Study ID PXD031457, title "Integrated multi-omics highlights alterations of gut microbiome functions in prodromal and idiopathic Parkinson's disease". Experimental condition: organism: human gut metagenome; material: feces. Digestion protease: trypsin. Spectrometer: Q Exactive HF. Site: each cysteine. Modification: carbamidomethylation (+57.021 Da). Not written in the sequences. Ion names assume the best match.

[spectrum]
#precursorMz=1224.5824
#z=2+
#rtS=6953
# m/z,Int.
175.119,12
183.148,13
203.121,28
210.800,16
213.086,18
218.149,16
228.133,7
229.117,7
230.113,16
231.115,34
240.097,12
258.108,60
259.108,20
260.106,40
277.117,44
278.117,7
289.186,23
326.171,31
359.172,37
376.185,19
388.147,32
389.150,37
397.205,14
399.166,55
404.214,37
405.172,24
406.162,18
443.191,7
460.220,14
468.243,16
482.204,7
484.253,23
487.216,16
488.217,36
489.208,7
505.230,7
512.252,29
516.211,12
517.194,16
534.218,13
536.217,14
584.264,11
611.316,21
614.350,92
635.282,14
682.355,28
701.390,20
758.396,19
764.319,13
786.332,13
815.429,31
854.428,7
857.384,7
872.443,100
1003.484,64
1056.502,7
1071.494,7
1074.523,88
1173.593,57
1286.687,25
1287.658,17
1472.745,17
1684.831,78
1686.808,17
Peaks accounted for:
218.15,y2
289.19,y3
404.21,y4
614.35,y6
701.39,y7
758.40,y8
815.43,y9
872.44,y10
1003.48,y11
1074.52,y12
1173.59,y13
1286.69,y14
1472.75,y15
1684.83,y17
231.12,b2
359.17,b3
488.22,b4
635.28,b5
764.32,b6
854.43,y10-H2O
1056.50,y12-H2O
203.12,a2
460.22,a4
213.09,int. PD
229.12,int. ID
230.11,int. QE-CO
240.10,int. QE-H2O
258.11,int. QE
259.11,int. EF-H2O
260.11,int. MQ
277.12,int. EF
326.17,int. PID
388.15,int. EFQ[+0.9840]-H2O
389.15,int. MQE
397.21,int. PIDA
399.17,int. PDW
406.16,int. EFQ[+0.9840]
468.24,int. PIDAA
512.25,int. PDWI
534.22,int. QEFQ[+0.9840]
536.22,int. MQEF
611.32,int. PDWIV
682.36,int. PDWIVA
Top hit: VMQEFQ[+0.9840]PDWIVAMGGGSPIDAAK 0.99
Mods: deamidation on Q6; Elemental formula: C109H166N26O34S2; Monoisotopic mass: 2447.1501 Da; Error: +0.1 ppm; Matched intensity: 84%; Measured neutral mass: 2447.150 Da